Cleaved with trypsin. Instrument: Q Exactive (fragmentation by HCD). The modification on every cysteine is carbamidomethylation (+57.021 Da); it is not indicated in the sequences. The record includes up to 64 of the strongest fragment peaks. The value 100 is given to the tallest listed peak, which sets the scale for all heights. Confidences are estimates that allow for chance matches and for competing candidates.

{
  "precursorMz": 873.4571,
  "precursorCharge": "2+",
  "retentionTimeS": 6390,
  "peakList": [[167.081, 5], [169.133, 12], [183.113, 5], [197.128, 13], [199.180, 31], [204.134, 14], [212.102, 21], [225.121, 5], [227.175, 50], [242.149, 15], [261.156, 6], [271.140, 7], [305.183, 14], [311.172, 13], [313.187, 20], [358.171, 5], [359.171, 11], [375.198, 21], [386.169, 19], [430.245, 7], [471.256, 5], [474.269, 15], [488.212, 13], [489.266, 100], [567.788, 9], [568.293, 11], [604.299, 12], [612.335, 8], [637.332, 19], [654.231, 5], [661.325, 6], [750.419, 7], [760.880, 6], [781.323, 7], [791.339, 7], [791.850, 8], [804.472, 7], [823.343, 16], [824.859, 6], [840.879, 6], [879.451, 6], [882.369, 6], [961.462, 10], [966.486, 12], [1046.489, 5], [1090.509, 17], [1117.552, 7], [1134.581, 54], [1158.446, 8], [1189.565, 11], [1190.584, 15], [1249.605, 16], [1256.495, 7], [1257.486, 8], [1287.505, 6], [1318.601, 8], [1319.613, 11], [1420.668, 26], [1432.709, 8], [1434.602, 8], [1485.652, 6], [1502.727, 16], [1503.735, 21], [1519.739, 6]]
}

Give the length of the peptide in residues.
The peptide has 16 residues.

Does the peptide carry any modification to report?
No reportable modification.

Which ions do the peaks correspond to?
261.156 (y2); 375.198 (y3); 474.269 (y4); 637.332 (y5); 750.419 (y6); 879.451 (y7); 966.486 (y8); 1134.581 (y10); 567.788 (y10++); 1249.605 (y11); 1420.668 (y13); 1519.739 (y14); 227.175 (b2); 612.335 (b6); 358.171 (y3-NH3); 1117.552 (y10-NH3); 1502.727 (y14-NH3); 199.180 (a2); 271.140 (int(VGN)); 386.169 (int(VGND)); 568.293 (y10++ M+1); 1503.735 (y14-NH3 M+1)

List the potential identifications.
ILVGNDPASEIYVNNK - 0.99

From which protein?
Bifunctional protein FolD (folD, O67736), residues 38 to 53.